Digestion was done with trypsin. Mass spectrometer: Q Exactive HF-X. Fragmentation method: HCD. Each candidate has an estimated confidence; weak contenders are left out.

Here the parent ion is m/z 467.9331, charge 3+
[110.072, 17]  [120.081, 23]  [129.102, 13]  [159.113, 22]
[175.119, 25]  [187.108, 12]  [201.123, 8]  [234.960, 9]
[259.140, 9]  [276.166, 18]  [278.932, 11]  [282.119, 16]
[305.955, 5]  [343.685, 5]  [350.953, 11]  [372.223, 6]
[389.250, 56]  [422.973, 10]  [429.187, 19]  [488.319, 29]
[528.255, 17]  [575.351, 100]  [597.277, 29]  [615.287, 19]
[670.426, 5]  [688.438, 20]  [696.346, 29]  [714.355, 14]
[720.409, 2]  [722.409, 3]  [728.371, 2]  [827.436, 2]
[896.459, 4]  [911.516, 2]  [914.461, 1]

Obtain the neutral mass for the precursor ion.
The calculation (m/z − 1.00728) × 3 returns 1400.777 Da.

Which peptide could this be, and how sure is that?
SGHFVSVLSVLTR
Conf.: 0.99

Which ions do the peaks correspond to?
110.072 -> imm(H), 120.081 -> imm(F), 159.113 -> internal VS-CO, 175.119 -> y1+, 187.108 -> internal VS, 201.123 -> internal LS, 259.140 -> y2-NH3+, 276.166 -> y2+, 282.119 -> b3+, 372.223 -> y3-NH3+, 389.250 -> y3+, 429.187 -> b4+, 488.319 -> y4+, 528.255 -> b5+, 575.351 -> y5+, 597.277 -> b6-H2O+, 615.287 -> b6+, 670.426 -> y6-H2O+, 688.438 -> y6+, 696.346 -> b7-H2O+, 714.355 -> b7+, 827.436 -> b8+, 896.459 -> b9-H2O+

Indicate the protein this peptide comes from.
E1A-binding protein p400 (Ep400, Q8CHI8), residues 1350 to 1362.